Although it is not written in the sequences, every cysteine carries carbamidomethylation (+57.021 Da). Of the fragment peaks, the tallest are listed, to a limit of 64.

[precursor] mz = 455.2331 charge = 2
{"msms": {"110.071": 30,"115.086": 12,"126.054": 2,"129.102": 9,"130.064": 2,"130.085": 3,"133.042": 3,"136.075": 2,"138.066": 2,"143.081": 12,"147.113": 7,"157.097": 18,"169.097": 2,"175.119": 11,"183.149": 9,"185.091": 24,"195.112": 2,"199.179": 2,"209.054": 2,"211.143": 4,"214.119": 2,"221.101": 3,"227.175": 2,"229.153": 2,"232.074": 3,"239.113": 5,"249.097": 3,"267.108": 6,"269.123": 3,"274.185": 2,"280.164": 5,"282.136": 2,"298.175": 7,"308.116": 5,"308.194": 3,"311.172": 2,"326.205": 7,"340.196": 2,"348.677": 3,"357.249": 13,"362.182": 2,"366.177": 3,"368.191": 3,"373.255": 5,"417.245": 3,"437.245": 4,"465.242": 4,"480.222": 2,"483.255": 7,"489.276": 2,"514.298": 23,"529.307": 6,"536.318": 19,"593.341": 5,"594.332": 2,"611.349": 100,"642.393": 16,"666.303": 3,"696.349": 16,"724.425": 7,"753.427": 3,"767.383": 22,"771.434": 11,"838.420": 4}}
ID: AAACYVVR
Reliability: very strong
PTMs: only the fixed ones; Mass error: -2.4 ppm; Intensity explained: 22%; Bond coverage: 7 of 7; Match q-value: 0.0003; Neutral mass: 908.452 Da; Residues whose order the peaks leave open: none
Identified fragments: a2 (115.09), imm. C(cam) (133.04), imm. Y (136.08), b2 (143.08), y1 (175.12), b3 (214.12), y2 (274.19), y5²⁺ (348.68), y3 (373.26), y4 (536.32), y5 (696.35), y6 (767.38), y7 (838.42)

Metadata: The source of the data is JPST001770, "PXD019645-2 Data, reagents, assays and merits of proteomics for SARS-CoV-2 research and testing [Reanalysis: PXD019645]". Protein digestion was performed with trypsin. Instrument used: Orbitrap Fusion Lumos.